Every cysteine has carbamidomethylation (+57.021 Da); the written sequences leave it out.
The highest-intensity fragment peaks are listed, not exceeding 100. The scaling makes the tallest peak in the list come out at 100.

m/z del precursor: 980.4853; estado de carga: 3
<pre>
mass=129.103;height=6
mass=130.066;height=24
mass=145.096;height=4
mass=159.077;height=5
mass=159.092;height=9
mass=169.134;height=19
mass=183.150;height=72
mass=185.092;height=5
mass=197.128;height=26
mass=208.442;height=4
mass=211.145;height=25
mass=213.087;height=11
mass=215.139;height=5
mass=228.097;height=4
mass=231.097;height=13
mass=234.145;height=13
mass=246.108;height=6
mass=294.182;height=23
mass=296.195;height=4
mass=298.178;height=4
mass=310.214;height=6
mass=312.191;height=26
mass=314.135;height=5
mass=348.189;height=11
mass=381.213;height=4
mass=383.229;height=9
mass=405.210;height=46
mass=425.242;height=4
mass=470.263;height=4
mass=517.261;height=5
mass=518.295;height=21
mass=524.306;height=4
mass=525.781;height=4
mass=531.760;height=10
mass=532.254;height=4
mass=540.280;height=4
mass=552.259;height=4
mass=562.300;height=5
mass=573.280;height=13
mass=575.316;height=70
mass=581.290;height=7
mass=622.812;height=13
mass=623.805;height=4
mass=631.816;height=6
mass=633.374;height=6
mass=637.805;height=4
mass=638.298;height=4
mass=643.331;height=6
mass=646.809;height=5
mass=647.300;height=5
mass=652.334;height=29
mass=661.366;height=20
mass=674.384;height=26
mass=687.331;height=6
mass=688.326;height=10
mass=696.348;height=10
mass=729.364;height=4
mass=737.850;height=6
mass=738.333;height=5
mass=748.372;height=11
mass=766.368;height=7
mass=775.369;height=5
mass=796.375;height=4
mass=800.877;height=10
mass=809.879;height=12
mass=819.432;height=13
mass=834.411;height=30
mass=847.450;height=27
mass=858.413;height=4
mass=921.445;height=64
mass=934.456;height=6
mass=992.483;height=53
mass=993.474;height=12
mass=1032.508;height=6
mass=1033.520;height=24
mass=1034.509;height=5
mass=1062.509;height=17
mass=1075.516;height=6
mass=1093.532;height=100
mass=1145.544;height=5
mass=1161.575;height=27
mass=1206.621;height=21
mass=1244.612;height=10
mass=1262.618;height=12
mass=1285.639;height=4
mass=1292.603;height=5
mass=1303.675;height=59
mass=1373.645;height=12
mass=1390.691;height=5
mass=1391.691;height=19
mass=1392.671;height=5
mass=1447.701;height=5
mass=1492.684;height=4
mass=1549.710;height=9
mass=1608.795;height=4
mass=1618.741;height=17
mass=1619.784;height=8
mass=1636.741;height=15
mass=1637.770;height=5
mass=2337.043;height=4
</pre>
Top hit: VPVLDHWWQTETGSPITASCVGLGNSK
Confidence: 0.99
Not ruled out: nothing close
Modified residues: only the fixed ones
Mass error: +1.9 ppm
Matched intensity: 82%
Cleavages seen: 23 of 26
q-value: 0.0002
Measured neutral mass: 2938.434 Da
Peak labels: 129.103 is y1-H2O, 159.077 is int. TG, 159.092 is immonium W, 169.134 is a2, 183.150 is int. PI-CO, 185.092 is int. SP, 197.128 is b2, 211.145 is int. PI, 213.087 is int. TE-H2O, 215.139 is int. IT, 228.097 is int. TGS-H2O, 231.097 is int. TE, 234.145 is y2, 246.108 is int. TGS, 294.182 is int. PIT-H2O, 296.195 is b3, 298.178 is int. SPI, 310.214 is int. PVL, 312.191 is int. PIT, 348.189 is y3, 383.229 is int. PITA, 405.210 is y4, 425.242 is int. PVLD, 470.263 is int. PITAS, 517.261 is b8^2+, 518.295 is y5, 524.306 is b5, 552.259 is int. LDHW, 562.300 is int. PVLDH, 575.316 is y6, 581.290 is b9^2+, 622.812 is b10-H2O^2+, 631.816 is b10^2+, 633.374 is a6, 643.331 is y13-H2O^2+, 652.334 is y13^2+, 661.366 is b6, 674.384 is y7, 687.331 is b11-H2O^2+, 696.348 is b11^2+, 737.850 is b12-H2O^2+, 748.372 is int. PVLDHW, 766.368 is b13-H2O^2+, 775.369 is b13^2+, 809.879 is b14-H2O^2+, 834.411 is y8, 847.450 is b7, 858.413 is b15-H2O^2+, 921.445 is y9, 992.483 is y10, 1033.520 is b8, 1075.516 is y11-H2O, 1093.532 is y11, 1161.575 is b9, 1206.621 is y12, 1244.612 is b10-H2O, 1262.618 is b10, 1285.639 is y13-H2O, 1303.675 is y13, 1373.645 is b11-H2O, 1390.691 is y14, 1391.691 is b11, 1447.701 is y15, 1618.741 is b14-H2O

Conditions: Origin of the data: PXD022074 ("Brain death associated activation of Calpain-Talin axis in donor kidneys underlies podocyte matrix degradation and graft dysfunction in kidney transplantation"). Source species: Homo sapiens. Sample conditions: run type: fraction series; material: kidney cortex biopsy, pooled; fraction: gel slice 11. Digestion of the proteins employed trypsin. Mass spectrometer: Q Exactive HF.